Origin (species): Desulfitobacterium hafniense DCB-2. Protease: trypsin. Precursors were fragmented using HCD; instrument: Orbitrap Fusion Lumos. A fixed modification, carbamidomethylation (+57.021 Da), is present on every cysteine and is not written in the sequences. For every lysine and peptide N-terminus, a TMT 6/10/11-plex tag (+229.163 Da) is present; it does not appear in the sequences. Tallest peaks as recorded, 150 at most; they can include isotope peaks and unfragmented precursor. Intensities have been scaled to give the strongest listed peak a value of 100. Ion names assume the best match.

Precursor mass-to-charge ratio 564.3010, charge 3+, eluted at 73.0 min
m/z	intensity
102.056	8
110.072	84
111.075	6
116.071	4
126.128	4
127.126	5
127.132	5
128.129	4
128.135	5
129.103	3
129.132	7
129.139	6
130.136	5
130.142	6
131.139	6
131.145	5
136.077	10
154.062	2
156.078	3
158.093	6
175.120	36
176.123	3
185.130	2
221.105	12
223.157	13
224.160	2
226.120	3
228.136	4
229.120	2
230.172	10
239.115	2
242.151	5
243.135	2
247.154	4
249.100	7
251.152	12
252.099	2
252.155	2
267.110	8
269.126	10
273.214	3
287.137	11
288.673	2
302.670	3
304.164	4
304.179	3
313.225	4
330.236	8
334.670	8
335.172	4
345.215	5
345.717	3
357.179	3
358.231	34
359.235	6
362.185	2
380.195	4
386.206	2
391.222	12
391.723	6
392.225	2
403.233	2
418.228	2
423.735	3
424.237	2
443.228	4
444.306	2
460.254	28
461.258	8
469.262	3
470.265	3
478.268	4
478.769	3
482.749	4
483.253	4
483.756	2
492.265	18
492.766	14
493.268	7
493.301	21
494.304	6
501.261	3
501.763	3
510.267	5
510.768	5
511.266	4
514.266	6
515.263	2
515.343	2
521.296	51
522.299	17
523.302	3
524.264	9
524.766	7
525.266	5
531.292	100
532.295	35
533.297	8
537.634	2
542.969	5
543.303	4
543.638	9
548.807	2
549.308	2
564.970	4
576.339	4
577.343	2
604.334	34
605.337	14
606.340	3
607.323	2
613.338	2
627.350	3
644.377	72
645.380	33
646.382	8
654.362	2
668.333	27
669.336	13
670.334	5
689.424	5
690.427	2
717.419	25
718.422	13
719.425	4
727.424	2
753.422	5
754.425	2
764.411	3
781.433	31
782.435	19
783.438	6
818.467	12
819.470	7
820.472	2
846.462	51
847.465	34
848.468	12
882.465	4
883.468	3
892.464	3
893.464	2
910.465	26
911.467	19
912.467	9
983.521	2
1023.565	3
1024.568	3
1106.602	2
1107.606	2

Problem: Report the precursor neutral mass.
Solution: (m/z − 1.00728) × 3 = 1689.881 Da.

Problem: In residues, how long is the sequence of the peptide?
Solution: The peptide is 12 residues long.

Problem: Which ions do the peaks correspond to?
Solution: 175.120 = y1 +R; 304.164 = y2 +E; 403.233 = y3 +V; 460.254 = y4 +G; 531.292 = y5 +A; 644.377 = y6 +L; 781.433 = y7 +H; 391.222 = y7++; 1023.565 = y9 +LE; 358.231 = b1 +Q; 521.296 = b2 +Y; 668.333 = b3 +M[+15.9949]; 910.465 = b5 +LE; 524.264 = b6++ +H; 158.093 = y1-NH3; 287.137 = y2-NH3; 386.206 = y3-NH3; 443.228 = y4-NH3; 514.266 = y5-NH3; 627.350 = y6-NH3; 764.411 = y7-NH3; 892.464 = y8-H2O; 1106.602 = y10-CH4SO; 604.334 = b3-CH4SO; 717.419 = b4-CH4SO; 846.462 = b5-CH4SO; 983.521 = b6-CH4SO; 607.323 = b8-H2O++; 330.236 = a1; 493.301 = a2; 882.465 = a5; 542.969 = p-CH4SO+++; 185.130 = internal LA; 223.157 = internal HL-CO; 228.136 = internal AGV; 229.120 = internal VE; 239.115 = internal EH-CO; 242.151 = internal LAG; 243.135 = internal LE; 249.100 = internal EH-H2O; 251.152 = internal HL; 267.110 = internal EH; 357.179 = internal AGVE; 362.185 = internal LEH-H2O; 380.195 = internal LEH; 102.056 = immonium E; 110.072 = immonium H; 136.077 = immonium Y; 230.172 = cleaved tag; 126.128 = reporter ion; 127.126 = reporter ion; 127.132 = reporter ion; 128.129 = reporter ion; 128.135 = reporter ion; 129.132 = reporter ion; 129.139 = reporter ion; 130.136 = reporter ion; 130.142 = reporter ion; 131.139 = reporter ion; 131.145 = reporter ion; 111.075 = immonium H M+1; 176.123 = y1 M+1; 224.160 = internal HL-CO M+1; 252.155 = internal HL M+1; 359.235 = b1 M+1; 391.723 = y7++ M+1; 392.225 = y7++ M+2; 461.258 = y4 M+1; 494.304 = a2 M+1; 522.299 = b2 M+1; 523.302 = b2 M+2; 524.766 = b6++ M+1; 525.266 = b6++ M+2; 532.295 = y5 M+1; 533.297 = y5 M+2; 543.303 = p-CH4SO+++ M+1; 605.337 = b3-CH4SO M+1; 606.340 = b3-CH4SO M+2; 645.380 = y6 M+1; 646.382 = y6 M+2; 669.336 = b3 M+1; 670.334 = b3 M+2; 718.422 = b4-CH4SO M+1; 719.425 = b4-CH4SO M+2; 782.435 = y7 M+1; 783.438 = y7 M+2; 847.465 = b5-CH4SO M+1; 848.468 = b5-CH4SO M+2; 883.468 = a5 M+1; 893.464 = y8-H2O M+1; 911.467 = b5 M+1; 912.467 = b5 M+2; 1024.568 = y9 M+1; 1107.606 = y10-CH4SO M+1

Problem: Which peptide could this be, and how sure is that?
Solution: QYM[+15.9949]LEHLAGVER
Chance of being right: 99%

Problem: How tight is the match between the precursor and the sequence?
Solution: +5.9 ppm, based on a calculated m/z of 564.2977.

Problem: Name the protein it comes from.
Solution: GntR domain protein (Dhaf_3405, B8FPJ1), residues 217 to 228.

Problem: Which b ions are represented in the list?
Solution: b1, b2, b3, b5 and b6.